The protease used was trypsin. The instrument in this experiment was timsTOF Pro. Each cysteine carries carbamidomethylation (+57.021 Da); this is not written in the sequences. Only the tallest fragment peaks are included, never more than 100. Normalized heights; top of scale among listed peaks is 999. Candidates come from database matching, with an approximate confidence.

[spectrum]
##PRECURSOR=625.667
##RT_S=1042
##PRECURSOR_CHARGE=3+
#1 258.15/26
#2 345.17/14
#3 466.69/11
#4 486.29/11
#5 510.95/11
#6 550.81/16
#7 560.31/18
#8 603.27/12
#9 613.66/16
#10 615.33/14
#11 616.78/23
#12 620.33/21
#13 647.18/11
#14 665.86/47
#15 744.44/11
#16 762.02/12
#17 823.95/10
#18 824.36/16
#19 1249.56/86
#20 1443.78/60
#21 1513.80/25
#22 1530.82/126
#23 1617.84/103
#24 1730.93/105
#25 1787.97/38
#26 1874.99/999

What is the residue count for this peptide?
Peptide length = 16 residues.

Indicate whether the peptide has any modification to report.
No, none to report.

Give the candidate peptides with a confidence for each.
SGLSSLTEEEREILRR
Estimated confidence: firm
Other candidates: n/a

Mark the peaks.
486.29 = y7 2+, 550.81 = y8 2+ +E, 615.33 = y9 2+ +E, 665.86 = y10 2+ +T, 1443.78 = y11 +L, 1530.82 = y12 +S, 1617.84 = y13 +S, 1730.93 = y14 +L, 1787.97 = y15 +G, 258.15 = b3 +SGL, 345.17 = b4 +S, 1513.80 = y12-NH3, 1874.99 = precursor

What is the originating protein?
Rhomboid family protein (Amuc_0787, B2UQ86), residues 272 to 287.